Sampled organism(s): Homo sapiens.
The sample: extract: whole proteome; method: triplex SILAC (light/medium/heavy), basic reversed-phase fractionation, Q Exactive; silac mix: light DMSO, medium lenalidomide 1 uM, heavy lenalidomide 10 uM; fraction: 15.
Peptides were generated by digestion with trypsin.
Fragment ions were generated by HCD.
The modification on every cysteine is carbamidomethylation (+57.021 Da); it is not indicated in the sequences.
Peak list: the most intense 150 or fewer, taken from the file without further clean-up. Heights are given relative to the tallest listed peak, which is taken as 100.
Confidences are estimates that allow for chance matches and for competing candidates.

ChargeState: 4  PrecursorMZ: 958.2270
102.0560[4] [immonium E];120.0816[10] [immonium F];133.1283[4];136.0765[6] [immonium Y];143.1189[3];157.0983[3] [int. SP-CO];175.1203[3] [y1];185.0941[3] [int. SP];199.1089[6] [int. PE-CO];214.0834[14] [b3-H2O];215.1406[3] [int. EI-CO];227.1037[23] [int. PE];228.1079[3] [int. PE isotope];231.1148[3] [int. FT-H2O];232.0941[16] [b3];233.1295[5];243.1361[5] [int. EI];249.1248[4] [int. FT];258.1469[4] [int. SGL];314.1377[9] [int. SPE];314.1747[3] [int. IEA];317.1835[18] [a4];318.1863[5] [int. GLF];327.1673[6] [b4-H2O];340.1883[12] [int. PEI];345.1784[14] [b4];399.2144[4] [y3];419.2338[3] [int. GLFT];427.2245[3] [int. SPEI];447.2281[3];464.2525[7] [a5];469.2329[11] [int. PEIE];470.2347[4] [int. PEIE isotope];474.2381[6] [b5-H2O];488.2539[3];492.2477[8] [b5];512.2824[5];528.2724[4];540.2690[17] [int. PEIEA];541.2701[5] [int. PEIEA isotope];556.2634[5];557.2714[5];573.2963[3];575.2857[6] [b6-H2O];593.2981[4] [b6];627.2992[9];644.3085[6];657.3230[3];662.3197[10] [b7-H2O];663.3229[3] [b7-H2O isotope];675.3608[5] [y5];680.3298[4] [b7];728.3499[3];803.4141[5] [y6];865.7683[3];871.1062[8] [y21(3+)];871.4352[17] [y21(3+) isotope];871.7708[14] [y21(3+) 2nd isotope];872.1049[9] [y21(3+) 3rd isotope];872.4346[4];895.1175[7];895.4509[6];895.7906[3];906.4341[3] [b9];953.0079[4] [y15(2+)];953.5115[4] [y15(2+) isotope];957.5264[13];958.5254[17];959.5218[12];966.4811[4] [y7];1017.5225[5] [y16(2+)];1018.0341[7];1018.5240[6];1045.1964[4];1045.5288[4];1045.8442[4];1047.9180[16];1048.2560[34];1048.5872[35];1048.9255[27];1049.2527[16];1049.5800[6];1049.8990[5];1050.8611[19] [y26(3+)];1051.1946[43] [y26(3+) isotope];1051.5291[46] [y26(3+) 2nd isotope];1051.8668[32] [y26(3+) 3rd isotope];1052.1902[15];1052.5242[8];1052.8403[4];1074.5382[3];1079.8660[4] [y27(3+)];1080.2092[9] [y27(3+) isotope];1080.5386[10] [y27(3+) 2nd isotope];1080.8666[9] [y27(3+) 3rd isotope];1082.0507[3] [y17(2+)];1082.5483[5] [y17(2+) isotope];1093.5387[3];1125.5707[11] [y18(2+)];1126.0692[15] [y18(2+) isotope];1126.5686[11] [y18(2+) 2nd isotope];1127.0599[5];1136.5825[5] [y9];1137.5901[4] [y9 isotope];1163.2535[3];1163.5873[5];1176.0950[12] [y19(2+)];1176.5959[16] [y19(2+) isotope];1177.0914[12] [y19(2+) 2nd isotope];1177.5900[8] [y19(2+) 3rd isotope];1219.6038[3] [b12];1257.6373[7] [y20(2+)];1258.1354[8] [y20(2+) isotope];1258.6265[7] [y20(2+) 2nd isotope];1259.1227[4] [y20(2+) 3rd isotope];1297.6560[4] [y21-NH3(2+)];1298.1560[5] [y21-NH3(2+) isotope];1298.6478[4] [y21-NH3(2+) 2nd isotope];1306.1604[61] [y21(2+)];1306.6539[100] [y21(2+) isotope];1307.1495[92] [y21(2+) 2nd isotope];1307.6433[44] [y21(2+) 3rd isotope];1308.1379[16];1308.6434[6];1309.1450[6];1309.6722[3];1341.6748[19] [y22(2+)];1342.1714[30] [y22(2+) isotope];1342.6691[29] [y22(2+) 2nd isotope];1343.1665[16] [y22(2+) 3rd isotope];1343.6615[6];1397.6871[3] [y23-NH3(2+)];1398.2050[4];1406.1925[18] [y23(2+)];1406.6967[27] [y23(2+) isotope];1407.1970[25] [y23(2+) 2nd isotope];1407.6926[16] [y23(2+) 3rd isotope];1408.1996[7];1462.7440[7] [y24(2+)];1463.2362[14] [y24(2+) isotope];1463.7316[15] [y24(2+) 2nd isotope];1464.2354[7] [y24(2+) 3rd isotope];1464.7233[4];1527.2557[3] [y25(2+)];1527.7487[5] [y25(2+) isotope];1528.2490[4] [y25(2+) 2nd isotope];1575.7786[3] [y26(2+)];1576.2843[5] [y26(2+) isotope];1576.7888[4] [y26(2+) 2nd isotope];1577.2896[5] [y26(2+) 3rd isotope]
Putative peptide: SSGLFTSPEIEAPYTSEEEQERLLGLYQYLHSR
ID confidence: high
Error: +8.0 ppm; Matched intensity: 76%; Bond coverage: 22 of 32; Protein match: Vacuolar fusion protein MON1 homolog A (MON1A, Q86VX9); Location: 551-583; Organism: Homo sapiens; Stretches of unproven order: S1-G3, E19-L24, G25-L26, Y29-L30, H31-S32